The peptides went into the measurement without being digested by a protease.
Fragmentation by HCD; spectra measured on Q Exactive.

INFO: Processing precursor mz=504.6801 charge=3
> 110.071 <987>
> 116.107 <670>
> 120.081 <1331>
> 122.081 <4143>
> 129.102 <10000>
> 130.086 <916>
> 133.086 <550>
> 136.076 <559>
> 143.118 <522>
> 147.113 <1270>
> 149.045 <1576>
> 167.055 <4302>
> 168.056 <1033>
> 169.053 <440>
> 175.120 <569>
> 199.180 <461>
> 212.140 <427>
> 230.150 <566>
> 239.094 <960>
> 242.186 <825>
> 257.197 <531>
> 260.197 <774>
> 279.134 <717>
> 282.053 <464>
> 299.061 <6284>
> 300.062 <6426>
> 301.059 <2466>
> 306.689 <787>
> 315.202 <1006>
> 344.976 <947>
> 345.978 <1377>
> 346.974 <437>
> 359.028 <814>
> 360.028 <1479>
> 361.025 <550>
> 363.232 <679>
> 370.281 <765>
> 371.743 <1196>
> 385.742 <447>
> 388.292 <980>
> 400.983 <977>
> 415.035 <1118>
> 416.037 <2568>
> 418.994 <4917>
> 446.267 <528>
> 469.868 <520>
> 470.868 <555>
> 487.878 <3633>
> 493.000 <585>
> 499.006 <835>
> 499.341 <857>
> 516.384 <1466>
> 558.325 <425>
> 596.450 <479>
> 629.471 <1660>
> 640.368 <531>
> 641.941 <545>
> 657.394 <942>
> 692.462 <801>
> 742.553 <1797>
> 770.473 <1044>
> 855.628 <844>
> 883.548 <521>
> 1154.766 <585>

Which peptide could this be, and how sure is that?
KTKEAVLLLKKLK
Est. probability: 99%

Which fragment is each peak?
147.11 y1
260.20 y2
388.29 y3
516.38 y4
629.47 y5
742.55 y6
855.63 y7
1154.77 y10
641.94 y11²⁺
692.46 y12²⁺
230.15 b2
558.33 b5
657.39 b6
770.47 b7
385.74 b7²⁺
883.55 b8
129.10 y1-H2O
130.09 y1-NH3
242.19 y2-H2O
370.28 y3-H2O
212.14 b2-H2O
640.37 b6-NH3
499.01 prec-NH3³⁺
499.34 prec-NH3³⁺ 13C

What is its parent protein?
Large ribosomal subunit protein uL4 (RPL4, P36578), residues 163 to 175.

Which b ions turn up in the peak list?
b2, b5, b6, b7 and b8.

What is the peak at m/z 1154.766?
m/z 1154.766 corresponds to y10, i.e. the last 10 residues (EAVLLLKKLK), charge 1+.